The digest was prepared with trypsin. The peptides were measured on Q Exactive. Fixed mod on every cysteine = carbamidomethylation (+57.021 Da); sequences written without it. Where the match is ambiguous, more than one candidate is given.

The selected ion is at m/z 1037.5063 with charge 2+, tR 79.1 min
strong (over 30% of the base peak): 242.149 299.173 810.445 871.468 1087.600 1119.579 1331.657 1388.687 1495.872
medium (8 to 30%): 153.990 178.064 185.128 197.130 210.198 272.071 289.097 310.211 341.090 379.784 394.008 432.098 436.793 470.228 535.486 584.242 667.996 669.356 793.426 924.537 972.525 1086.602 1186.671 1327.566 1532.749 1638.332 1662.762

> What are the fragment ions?
185.128: y1 +R[Label:13C(6)15N(4)]; 871.468: y8; 972.525: y9 +T; 1119.579: y10 +F; 1331.657: y12 +PD; 1388.687: y13 +G; 1662.762: y15 +NC; 242.149: b2 +LQ; 299.173: b3 +G

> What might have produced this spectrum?
LQGINCGPDFTPSFANLGR[Label:13C(6)15N(4)]
ID confidence: 0.99
Other candidates: none found

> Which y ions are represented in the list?
y1, y8, y9, y10, y12, y13 and y15.

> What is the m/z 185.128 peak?
That peak, m/z 185.128, is y1: the last residue (R), charge 1+.

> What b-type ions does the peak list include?
b2 and b3.